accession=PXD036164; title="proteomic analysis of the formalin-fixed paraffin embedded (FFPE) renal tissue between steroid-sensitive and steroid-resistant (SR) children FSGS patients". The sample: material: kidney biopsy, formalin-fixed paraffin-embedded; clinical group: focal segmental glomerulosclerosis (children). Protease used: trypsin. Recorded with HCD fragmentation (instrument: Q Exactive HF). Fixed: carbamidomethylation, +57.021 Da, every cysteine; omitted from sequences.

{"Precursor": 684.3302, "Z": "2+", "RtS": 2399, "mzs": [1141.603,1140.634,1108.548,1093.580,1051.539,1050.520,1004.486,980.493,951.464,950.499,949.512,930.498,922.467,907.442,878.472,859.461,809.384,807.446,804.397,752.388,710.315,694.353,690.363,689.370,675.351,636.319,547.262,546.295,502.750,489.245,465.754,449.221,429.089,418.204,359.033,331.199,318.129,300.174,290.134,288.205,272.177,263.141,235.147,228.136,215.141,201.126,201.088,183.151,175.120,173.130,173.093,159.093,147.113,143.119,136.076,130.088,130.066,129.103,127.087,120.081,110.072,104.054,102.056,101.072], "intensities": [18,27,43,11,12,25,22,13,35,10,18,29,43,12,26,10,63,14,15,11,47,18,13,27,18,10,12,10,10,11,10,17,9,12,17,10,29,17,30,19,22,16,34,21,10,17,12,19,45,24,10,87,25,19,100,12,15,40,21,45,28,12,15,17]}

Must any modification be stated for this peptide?
No, there is none to report.

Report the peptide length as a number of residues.
11 residues long.

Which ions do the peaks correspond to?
{"175.120": "y1 +R", "546.295": "y5", "675.351": "y6 +E", "804.397": "y7 +E", "951.464": "y8 +F", "1050.520": "y9 +V", "318.129": "b2 +MW", "290.134": "a2", "102.056": "immonium E", "104.054": "immonium M", "120.081": "immonium F", "159.093": "immonium W"}

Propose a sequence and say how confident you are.
MWVFEETVNGR (confident)

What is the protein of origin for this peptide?
Glycerol-3-phosphate dehydrogenase 1-like protein (GPD1L, Q8N335), residues 40 to 50.

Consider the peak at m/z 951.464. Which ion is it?
At m/z 951.464: y8, corresponding to the last 8 residues (FEETVNGR), charge 1+.

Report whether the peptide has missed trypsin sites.
No site was missed.

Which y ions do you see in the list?
y1, y5, y6, y7, y8 and y9.